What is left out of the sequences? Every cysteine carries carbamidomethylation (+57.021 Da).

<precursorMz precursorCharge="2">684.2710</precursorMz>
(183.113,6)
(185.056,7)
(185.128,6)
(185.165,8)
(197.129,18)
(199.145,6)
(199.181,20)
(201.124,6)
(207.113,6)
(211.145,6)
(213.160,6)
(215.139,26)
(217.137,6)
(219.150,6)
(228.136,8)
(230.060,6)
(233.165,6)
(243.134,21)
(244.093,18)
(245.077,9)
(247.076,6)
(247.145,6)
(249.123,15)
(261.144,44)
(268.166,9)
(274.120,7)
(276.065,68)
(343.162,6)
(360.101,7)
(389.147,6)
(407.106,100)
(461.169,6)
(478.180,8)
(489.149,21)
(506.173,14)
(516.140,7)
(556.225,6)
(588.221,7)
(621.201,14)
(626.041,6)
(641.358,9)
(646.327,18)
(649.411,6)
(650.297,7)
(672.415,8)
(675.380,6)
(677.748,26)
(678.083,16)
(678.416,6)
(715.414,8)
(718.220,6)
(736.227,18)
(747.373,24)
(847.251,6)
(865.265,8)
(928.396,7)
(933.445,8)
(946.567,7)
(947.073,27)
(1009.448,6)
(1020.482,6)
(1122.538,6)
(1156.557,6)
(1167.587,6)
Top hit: CDMVDDEELLE (very high)
Mods: only the fixed ones | Elemental formula: C54H86N12O25S2 | Monoisotopic mass: 1366.5268 Da | Error: +0.4 ppm | Share of listed intensity explained: 41% | Specificity: one end was not made by the enzyme
Assigned peaks:
y2+	261.14
b2+	276.07
b3+	407.11
b4+	506.17
b5+	621.20
b6+	736.23
b7+	865.27
y2-H2O+	243.13
b6-H2O+	718.22
a4+	478.18
int. DDE	360.10
int. DMVD	461.17
int. DDEE	489.15

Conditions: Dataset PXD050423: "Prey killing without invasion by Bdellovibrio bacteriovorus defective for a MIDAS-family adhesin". Protease: trypsin. The measurements used Q Exactive as the mass spectrometer and HCD for fragmentation.